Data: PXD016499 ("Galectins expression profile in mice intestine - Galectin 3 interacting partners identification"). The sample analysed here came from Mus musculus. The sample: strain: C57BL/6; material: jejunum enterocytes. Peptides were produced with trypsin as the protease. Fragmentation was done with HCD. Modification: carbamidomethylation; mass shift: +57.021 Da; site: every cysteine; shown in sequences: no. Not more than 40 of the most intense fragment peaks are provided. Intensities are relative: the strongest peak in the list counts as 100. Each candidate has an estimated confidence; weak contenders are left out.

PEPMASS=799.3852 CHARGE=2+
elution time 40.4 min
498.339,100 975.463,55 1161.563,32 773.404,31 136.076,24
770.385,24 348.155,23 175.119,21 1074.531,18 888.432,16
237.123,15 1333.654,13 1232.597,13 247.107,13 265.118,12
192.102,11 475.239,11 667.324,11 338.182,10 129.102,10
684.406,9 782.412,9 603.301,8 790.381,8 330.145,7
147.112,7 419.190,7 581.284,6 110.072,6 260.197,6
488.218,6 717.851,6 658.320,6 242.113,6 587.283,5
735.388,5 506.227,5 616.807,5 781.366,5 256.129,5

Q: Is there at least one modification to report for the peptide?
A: The answer is no.

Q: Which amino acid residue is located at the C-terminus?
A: The residue is arginine (R).

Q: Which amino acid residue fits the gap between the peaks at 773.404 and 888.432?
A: gap=115.028; residue=aspartate (D); residue mass=115.027

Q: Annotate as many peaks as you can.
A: [(975.463, "y8"), (1161.563, "y10"), (773.404, "y6"), (136.076, "Imm-Y"), (348.155, "b3-H2O"), (175.119, "y1"), (1074.531, "y9"), (888.432, "y7"), (237.123, "a2"), (1333.654, "y12"), (1232.597, "y11"), (247.107, "b2-H2O"), (265.118, "b2"), (475.239, "y3"), (667.324, "y12²⁺"), (338.182, "y2"), (603.301, "y4"), (790.381, "precursor-H2O²⁺"), (419.190, "b4-H2O"), (581.284, "y10²⁺"), (110.072, "Imm-H"), (717.851, "y13²⁺"), (658.320, "y12-H2O²⁺"), (506.227, "b5-H2O"), (616.807, "y11²⁺")]

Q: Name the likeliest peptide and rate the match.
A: YTTASVSDGLQHYR [0.99]

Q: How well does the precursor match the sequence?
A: The deviation from the calculated m/z of 799.3839 is +1.6 ppm.

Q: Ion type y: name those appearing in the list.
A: y1, y2, y3, y4, y6, y7, y8, y9, y10, y11, y12 and y13.

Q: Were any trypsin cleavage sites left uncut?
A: There are none.